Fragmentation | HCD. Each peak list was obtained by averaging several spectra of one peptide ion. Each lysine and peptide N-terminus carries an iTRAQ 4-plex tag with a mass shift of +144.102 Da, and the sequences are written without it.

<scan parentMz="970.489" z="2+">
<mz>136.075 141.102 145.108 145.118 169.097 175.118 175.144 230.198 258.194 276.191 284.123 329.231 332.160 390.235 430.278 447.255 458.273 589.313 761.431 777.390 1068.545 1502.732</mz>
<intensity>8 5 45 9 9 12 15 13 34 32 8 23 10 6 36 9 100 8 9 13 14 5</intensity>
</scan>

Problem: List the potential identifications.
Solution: LAEMPADSGYPAYLAAR
Assignment confidence: firm, 99%

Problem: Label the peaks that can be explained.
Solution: 136.075 = Imm-Y | 141.102 = PA-CO internal | 145.108 = whole tag | 169.097 = PA internal | 175.118 = y1 | 230.198 = a1 | 258.194 = b1 | 284.123 = PAD internal | 329.231 = b2 | 332.160 = YPA internal | 430.278 = y4 | 458.273 = b3 | 589.313 = b4 | 761.431 = y7 | 1068.545 = y10

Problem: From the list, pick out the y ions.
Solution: y1, y4, y7 and y10.

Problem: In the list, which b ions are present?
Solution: b1, b2, b3 and b4.